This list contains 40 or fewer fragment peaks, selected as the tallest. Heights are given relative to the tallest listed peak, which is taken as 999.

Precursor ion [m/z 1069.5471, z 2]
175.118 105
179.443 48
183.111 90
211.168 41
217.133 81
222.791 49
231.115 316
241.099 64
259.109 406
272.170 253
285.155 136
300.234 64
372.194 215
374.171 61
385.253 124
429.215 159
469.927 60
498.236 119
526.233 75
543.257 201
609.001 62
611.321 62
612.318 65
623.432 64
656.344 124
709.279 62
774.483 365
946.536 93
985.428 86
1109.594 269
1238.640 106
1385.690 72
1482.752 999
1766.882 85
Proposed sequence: (+26.02)-TMLGNIPFEYGDYLIIPR
Assignment confidence: 85%
Modifications: an acetaldehyde adduct on the N-terminus
Error: -5.7 ppm
Share of listed intensity explained: 81%
Bond coverage: 13 of 17
From protein: Homogentisate 1,2-dioxygenase (Fjoh_0728, A5FM05)
Location: 136-153
Species: Flavobacterium johnsoniae
Stretches of unproven order: T1-M2, G11-D12, Y13-I15
Assigned peaks: y1 = 175.118 | a2 = 231.115 | b2-H2O = 241.099 | b2 = 259.109 | y2 = 272.170 | LGN internal = 285.155 | b3 = 372.194 | PFE internal = 374.171 | y3 = 385.253 | b4 = 429.215 | b5-NH3 = 526.233 | b5 = 543.257 | b6 = 656.344 | PFEYGD internal = 709.279 | y6 = 774.483 | y8 = 946.536 | y9 = 1109.594 | y10 = 1238.640 | y11 = 1385.690 | y12 = 1482.752

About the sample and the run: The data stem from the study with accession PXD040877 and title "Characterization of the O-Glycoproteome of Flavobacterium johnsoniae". The sample material stems from Flavobacterium johnsoniae UW101. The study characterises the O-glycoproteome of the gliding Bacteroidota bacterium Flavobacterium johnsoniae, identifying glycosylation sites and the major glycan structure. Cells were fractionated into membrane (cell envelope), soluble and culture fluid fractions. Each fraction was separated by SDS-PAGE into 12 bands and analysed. Conditions of this sample: strain: UW101; material: soluble fraction; extract: SDS-PAGE gel bands, trypsin digest. Digest: trypsin. Acquisition instrument: Orbitrap Fusion Lumos.